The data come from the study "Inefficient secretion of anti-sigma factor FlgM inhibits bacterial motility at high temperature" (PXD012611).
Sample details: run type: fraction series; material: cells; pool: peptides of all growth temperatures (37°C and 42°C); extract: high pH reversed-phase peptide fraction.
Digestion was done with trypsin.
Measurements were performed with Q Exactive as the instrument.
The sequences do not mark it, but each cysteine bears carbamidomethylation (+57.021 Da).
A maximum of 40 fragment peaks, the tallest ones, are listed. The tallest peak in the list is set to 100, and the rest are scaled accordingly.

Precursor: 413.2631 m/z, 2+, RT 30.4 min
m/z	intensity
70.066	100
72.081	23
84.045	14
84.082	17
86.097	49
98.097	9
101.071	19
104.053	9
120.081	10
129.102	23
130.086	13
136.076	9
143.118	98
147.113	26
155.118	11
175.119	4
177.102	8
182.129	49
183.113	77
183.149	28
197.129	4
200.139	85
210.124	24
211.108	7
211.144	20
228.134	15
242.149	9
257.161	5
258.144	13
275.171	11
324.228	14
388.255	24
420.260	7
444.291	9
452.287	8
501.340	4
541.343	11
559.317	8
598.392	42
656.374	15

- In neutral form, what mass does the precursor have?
  Evaluating 2 × (m/z − 1.00728) gives 824.512 Da.

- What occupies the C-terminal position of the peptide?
  Lysine [K].

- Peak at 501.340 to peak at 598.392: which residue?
  Difference 97.052, in line with proline (P) (residue mass 97.053).

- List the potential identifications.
  QVPILQK
Certainty: very high, 99%

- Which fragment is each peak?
  147.113 y1, 275.171 y2, 388.255 y3, 501.340 y4, 598.392 y5, 228.134 b2, 129.102 y1-H2O, 130.086 y1-NH3, 257.161 y2-H2O, 258.144 y2-NH3, 210.124 b2-H2O, 211.108 b2-NH3, 420.260 b4-H2O, 101.071 a1, 200.139 a2, 183.149 int. PI-CO, 197.129 int. VP, 211.144 int. PI, 242.149 int. LQ, 324.228 int. PIL, 452.287 int. PILQ, 70.066 immonium P, 72.081 immonium V, 84.045 immonium Q-NH3, 84.082 immonium K-NH3, 86.097 immonium L/I

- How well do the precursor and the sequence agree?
  Theoretical m/z 413.2633; mass error -0.4 ppm.

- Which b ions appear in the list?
  b2.

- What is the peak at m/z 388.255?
  Peak at m/z 388.255, assigned y3: the last 3 residues (LQK), charge 1+.

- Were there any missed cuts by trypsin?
  None present.